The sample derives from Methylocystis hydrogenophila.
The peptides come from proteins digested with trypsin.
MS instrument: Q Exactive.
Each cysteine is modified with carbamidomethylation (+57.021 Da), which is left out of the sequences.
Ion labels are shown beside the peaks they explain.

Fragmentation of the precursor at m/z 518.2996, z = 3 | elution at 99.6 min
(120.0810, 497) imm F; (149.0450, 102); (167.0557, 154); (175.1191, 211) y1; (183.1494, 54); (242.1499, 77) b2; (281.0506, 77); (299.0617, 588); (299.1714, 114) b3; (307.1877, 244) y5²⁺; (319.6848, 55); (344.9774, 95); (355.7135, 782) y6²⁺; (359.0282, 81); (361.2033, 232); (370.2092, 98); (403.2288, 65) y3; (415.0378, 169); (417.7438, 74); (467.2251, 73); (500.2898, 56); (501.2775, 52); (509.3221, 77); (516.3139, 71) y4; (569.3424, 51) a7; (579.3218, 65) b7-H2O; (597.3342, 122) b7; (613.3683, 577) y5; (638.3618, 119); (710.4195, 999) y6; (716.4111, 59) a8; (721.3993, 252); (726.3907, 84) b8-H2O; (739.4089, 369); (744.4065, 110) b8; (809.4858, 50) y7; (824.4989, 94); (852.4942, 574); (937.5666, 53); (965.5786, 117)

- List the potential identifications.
  #1 IQGIGAGFVPPILDR (prob. 0.99)

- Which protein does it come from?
  cysteine synthase (cysK_1, A0A9W6GU85, Methylocystis echinoides), residues 238 to 252 (shared; other genes: 1).